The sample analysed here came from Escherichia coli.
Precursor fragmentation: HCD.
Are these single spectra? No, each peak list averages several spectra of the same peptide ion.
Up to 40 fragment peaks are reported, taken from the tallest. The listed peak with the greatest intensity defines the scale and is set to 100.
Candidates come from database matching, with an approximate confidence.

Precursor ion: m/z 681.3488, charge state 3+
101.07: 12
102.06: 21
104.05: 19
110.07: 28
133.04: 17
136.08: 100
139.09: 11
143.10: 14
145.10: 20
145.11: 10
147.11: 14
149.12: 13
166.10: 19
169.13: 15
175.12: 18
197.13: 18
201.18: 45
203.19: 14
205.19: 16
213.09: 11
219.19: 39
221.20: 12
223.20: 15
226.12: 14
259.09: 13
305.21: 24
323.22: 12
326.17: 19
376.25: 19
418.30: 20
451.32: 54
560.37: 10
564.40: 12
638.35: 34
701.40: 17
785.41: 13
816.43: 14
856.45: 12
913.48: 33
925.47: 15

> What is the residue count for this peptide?
Number of residues: 16.

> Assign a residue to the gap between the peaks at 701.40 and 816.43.
A difference of 115.03 is observed; it matches asparagine (N) with deamidation, residue mass 115.03.

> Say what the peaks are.
102.06 = E immonium | 133.04 = C(cam) immonium | 175.12 = y1 | 305.21 = tag ion | 376.25 = b1 | 638.35 = b3 | 701.40 = y7 | 785.41 = b4 | 816.43 = y8 | 856.45 = b5 | 913.48 = y9

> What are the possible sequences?
(+304.21)-AFDFAC(+57.02)LPN(+0.98)EGVGLAR
Assignment confidence: 99%